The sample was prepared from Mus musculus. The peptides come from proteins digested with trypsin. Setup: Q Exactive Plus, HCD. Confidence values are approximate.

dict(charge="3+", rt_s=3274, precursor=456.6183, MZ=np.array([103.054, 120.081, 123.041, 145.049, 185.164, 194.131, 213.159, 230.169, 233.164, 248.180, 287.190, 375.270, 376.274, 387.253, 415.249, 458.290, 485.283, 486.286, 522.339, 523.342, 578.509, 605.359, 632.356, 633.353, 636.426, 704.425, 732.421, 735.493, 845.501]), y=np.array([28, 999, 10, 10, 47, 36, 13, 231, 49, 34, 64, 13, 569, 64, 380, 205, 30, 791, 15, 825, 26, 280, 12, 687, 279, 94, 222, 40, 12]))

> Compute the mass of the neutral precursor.
1366.833 Da, which is the difference m/z − 1.00728 multiplied by 3.

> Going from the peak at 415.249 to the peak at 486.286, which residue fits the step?
Peak-to-peak difference 71.037; matches alanine (A), residue mass 71.037.

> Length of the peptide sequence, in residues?
A total of 8 residues.

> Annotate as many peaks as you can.
y1 at 376.27, y2 at 523.34, y3 at 636.43, y4 at 735.49, b1 at 287.19, b2 at 415.25, b3 at 486.29, b4 at 633.35, b5 at 732.42, b6 at 845.50, a2 at 387.25, a3 at 458.29, a4 at 605.36, a5 at 704.43, internal-VI-CO at 185.16, internal-VI at 213.16, imm F at 120.08, whole tag at 230.17

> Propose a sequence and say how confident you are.
* (tmt)-GQAFVIFK(tmt) (confidence 0.99)

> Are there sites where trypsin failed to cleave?
No missed sites.

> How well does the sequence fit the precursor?
The mass error is -3.5 ppm, as the calculated m/z is 456.6199.

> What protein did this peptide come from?
U1 small nuclear ribonucleoprotein A (Snrpa, Q62189), residues 59 to 66 (shared; other genes: 1).